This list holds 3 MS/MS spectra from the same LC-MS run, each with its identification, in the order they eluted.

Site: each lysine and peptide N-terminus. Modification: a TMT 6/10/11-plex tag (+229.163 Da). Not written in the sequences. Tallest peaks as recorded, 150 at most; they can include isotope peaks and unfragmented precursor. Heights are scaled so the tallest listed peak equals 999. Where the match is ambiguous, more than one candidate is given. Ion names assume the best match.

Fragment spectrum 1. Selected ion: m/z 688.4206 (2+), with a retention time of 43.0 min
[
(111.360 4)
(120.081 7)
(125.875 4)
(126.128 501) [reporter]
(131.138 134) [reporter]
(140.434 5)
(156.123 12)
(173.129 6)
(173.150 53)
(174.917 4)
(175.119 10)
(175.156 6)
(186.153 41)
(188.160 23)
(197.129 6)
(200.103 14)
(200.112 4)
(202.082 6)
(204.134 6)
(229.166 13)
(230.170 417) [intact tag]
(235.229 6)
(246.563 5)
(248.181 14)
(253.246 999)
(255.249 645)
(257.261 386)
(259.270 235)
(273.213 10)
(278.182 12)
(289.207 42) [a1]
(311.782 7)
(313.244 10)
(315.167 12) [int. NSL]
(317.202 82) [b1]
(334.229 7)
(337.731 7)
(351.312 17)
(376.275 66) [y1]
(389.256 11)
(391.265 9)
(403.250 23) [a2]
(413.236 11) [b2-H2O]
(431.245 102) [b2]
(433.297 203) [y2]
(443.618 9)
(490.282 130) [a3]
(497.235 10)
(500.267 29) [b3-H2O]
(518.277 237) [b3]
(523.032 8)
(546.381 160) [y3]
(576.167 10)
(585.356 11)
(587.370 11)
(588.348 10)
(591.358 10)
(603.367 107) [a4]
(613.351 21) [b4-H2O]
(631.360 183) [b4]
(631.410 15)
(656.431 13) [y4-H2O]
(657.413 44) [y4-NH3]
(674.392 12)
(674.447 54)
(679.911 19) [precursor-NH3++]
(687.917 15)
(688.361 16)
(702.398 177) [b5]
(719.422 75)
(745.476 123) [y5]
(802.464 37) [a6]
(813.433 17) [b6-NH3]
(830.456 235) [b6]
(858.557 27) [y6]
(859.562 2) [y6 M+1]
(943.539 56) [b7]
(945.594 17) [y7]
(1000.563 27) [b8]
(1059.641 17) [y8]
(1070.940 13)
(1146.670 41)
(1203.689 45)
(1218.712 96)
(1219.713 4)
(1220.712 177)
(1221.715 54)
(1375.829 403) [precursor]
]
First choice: SNSLAQLGK (0.99)

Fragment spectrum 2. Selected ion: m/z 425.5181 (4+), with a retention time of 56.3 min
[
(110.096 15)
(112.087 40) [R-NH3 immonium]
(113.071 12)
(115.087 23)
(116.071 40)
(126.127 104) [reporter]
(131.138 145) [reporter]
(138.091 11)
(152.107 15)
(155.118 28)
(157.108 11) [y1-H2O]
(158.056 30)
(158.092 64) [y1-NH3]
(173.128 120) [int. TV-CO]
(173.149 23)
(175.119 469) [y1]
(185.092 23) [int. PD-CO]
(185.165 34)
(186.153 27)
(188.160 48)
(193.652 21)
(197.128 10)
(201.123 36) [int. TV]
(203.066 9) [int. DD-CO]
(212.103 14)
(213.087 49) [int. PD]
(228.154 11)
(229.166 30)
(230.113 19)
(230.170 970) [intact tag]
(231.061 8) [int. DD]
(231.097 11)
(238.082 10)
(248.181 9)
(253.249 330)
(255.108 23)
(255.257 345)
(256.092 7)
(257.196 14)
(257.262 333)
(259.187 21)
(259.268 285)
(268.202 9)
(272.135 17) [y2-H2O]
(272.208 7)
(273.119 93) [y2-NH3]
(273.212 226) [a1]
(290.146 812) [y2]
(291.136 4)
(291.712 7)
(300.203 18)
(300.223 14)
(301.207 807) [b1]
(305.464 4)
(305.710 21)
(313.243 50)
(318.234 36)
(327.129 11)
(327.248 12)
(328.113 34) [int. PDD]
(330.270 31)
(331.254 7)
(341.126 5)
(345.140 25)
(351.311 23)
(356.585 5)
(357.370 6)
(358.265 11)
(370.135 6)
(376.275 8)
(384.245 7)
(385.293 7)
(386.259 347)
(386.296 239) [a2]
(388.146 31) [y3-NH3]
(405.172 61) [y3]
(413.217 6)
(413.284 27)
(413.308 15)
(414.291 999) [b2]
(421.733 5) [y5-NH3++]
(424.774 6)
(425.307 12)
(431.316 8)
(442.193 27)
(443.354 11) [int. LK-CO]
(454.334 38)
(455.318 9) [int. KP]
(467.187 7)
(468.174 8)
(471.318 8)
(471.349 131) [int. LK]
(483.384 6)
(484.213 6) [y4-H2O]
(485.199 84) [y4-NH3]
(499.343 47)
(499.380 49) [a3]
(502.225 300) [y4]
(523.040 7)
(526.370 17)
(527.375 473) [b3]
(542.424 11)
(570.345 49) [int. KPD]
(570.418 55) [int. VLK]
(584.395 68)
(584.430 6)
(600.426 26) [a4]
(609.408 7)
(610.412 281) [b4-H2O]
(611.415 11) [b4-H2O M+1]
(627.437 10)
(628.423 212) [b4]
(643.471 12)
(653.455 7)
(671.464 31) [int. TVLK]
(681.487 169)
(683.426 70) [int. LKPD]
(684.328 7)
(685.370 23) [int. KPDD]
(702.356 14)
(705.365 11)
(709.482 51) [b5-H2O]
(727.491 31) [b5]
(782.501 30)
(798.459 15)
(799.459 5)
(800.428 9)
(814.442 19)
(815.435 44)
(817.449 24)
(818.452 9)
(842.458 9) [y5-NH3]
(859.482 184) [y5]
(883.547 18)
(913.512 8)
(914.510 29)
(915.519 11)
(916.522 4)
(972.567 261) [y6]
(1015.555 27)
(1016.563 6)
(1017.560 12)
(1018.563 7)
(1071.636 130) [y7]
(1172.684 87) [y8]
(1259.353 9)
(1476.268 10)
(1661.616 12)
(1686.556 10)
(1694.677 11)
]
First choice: AILTVLKPDDR (0.99)

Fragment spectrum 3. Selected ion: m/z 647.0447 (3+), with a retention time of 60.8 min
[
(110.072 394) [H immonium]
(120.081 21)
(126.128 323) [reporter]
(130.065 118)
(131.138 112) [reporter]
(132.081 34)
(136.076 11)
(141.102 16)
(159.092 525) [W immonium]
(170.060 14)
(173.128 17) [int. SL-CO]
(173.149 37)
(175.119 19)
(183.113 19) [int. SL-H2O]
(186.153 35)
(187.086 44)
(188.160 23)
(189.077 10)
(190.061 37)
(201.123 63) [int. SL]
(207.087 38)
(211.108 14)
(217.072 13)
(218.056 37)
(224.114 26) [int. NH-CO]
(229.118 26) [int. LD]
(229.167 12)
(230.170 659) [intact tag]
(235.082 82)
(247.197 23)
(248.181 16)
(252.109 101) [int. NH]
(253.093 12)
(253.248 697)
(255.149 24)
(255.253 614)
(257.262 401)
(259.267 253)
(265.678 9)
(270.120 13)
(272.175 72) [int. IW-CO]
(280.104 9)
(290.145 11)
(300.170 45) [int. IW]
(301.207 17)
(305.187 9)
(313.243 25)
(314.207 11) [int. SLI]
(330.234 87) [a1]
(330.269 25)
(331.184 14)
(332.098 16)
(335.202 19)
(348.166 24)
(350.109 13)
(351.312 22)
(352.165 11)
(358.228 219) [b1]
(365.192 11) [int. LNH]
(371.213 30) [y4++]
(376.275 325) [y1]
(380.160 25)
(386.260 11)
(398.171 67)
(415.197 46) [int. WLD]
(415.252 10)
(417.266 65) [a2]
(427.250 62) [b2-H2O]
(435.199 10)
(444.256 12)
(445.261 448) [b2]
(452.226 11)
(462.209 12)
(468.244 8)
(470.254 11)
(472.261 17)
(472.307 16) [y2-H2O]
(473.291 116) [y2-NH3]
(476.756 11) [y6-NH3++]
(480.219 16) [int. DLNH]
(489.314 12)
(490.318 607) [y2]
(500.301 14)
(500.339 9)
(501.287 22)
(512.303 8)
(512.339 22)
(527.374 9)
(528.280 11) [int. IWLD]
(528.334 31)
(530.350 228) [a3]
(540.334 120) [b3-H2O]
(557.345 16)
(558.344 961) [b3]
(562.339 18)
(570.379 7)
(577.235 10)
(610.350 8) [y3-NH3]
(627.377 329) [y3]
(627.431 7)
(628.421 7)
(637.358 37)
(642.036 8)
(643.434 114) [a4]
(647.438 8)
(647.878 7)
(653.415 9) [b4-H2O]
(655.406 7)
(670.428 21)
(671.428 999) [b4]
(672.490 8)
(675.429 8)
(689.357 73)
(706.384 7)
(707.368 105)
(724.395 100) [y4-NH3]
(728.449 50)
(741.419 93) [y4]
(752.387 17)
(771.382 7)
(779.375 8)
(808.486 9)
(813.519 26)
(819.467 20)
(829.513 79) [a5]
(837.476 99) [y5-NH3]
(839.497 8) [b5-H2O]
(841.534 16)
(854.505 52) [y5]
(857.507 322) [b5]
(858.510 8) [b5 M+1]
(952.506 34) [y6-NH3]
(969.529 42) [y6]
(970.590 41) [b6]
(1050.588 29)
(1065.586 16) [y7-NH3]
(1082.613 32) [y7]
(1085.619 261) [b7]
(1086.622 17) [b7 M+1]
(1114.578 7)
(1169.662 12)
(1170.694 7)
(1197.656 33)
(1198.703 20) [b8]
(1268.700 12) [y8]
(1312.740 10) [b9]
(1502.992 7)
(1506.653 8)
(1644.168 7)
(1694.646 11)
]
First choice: QSLIWLDLNHNK (0.99)

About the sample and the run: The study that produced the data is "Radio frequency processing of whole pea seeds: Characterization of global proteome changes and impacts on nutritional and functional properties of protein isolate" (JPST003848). The specimen is from Lathyrus oleraceus subsp. oleraceus. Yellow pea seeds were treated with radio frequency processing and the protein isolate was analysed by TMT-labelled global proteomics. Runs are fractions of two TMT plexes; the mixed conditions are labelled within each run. Recorded for this sample: material: seed protein isolate. Protein digestion was performed with trypsin. Instrument of acquisition: Q Exactive.